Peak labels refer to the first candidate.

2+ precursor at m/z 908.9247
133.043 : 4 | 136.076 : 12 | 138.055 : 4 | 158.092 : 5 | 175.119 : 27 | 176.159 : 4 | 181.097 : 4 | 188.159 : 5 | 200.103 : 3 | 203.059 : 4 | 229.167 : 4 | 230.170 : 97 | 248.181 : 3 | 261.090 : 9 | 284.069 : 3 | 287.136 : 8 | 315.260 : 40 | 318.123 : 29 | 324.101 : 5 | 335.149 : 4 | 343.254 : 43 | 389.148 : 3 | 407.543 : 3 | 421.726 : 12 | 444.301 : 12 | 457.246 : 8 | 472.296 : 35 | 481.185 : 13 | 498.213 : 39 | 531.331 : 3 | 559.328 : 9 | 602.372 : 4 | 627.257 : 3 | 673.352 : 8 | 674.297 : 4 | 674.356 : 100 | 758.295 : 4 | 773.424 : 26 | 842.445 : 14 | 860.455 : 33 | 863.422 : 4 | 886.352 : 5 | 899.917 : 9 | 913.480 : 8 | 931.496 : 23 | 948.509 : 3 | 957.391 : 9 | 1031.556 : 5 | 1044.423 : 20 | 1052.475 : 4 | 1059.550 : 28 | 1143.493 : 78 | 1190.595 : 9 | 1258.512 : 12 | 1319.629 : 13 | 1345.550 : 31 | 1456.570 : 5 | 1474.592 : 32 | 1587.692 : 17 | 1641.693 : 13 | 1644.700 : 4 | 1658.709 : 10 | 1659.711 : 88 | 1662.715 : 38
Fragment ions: y1+ 175.119, y2+ 335.149, y3+ 498.213, y4+ 627.257, y5+ 758.295, y6+ 886.352, y7+ 957.391, y8+ 1044.423, y9+ 1143.493, y10+ 1258.512, y11+ 1345.550, y12+ 1474.592, b1+ 343.254, b2+ 472.296, b3+ 559.328, b4+ 674.356, b5+ 773.424, b6+ 860.455, b7+ 931.496, b8+ 1059.550, b9+ 1190.595, b10+ 1319.629, y1-NH3+ 158.092, y2-NH3+ 318.123, y3-NH3+ 481.185, y12-H2O+ 1456.570, b6-H2O+ 842.445, b7-H2O+ 913.480, a1+ 315.260, a2+ 444.301, a3+ 531.331, a8+ 1031.556, parent-H2O++ 899.917, int. AQ 200.103, int. ME 261.090, int. SAQ 287.136, int. YC(+57.02) 324.101, int. QME 389.148, imm(C(cam)) 133.043, imm(Y) 136.076, intact tag 230.170
Sequence: (+229.16)-LESDVSAQMEYC(+57.02)R
ID confidence: 99%
Modifications: a TMT 6/10/11-plex tag on the N-terminus and carbamidomethylation on C12; Chemical formula: C72[13C]4H122N19[15N]O27S2; Calculated monoisotopic mass: 1815.8334 Da; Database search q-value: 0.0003

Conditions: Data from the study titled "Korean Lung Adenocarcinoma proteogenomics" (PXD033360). The sample originates from Homo sapiens. Sample conditions: material: lung tissue; clinical group: never-smoker lung adenocarcinoma without EGFR or ALK alteration; extract: tryptic peptides, high-pH reversed-phase fraction, global proteome; fraction: 20. Protease: trypsin. Instrument used: Q Exactive. Fragmentation used: HCD.